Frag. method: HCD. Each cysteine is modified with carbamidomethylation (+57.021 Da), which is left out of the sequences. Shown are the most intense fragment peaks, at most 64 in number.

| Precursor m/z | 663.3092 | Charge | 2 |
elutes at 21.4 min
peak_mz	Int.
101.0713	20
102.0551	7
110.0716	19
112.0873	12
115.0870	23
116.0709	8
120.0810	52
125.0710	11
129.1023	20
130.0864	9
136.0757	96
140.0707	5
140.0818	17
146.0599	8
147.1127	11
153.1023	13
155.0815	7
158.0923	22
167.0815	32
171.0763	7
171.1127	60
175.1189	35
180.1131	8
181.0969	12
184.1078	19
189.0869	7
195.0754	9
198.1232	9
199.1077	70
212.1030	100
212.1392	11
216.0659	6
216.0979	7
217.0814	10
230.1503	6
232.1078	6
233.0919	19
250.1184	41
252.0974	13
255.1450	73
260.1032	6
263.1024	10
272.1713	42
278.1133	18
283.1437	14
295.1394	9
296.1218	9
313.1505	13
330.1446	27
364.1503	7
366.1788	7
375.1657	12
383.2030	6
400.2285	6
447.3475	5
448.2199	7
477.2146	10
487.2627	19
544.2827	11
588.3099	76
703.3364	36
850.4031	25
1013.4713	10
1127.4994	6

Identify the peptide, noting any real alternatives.
TPNYFDTSQPR [almost certain]

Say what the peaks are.
* 101.0713 = Imm-Q
* 112.0873 = Imm-R-NH3
* 120.0810 = Imm-F
* 136.0757 = Imm-Y
* 158.0923 = y_1-NH3
* 171.0763 = internal-TS-H2O
* 171.1127 = a_2
* 175.1189 = y_1
* 181.0969 = b_2-H2O
* 184.1078 = internal-PN-CO
* 189.0869 = internal-TS
* 199.1077 = b_2
* 212.1030 = internal-PN
* 216.0979 = internal-SQ
* 217.0814 = internal-DT
* 250.1184 = internal-NY-CO
* 255.1450 = y_2-NH3
* 263.1024 = internal-FD
* 272.1713 = y_2
* 278.1133 = internal-NY
* 295.1394 = b_3-H2O
* 296.1218 = b_3-NH3
* 313.1505 = b_3
* 364.1503 = internal-FDT
* 375.1657 = internal-PNY
* 383.2030 = y_3-NH3
* 400.2285 = y_3
* 487.2627 = y_4
* 588.3099 = y_5
* 703.3364 = y_6
* 850.4031 = y_7
* 1013.4713 = y_8

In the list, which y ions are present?
y1, y2, y3, y4, y5, y6, y7 and y8.

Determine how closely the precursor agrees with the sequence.
Theoretical m/z 663.3097; mass error -0.7 ppm.

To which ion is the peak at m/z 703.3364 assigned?
m/z: 703.3364 | Ion: y_6 | Description: the last 6 residues (DTSQPR), charge 1+